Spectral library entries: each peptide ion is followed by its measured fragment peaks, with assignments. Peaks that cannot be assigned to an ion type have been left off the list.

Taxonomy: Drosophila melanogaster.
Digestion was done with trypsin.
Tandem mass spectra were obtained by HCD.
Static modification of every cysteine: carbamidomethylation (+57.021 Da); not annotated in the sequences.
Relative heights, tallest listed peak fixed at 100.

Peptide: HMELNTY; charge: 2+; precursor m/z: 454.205
- 182.082: 100 <y1>
- 136.076: 84 <immonium Y>
- 269.108: 60 <b2>
- 110.072: 43 <immonium H>
- 398.151: 40 <b3>
- 511.235: 35 <b4>
- 380.140: 35 <b3-H2O>
- 625.279: 32 <b5>
- 283.130: 17 <y2>
- 483.241: 9 <a4>
- 265.119: 8 <y2-H2O>
- 104.054: 7 <immonium M>
- 241.113: 7 <a2>
- 379.161: 7 <y3-H2O>
- 493.224: 6 <b4-H2O>
- 261.092: 6 <int ME>
- 708.317: 6 <b6-H2O>
- 597.284: 5 <a5>
- 726.325: 5 <b6>
- 102.056: 4 <immonium E>
- 374.175: 4 <int MEL>
- 216.098: 3 <int NT>
- 445.200: 3 <parent-H2O++>
- 228.135: 3 <int LN>
- 608.253: 2 <b5-NH3>
- 233.096: 2 <int ME-CO>
Confidence: 95%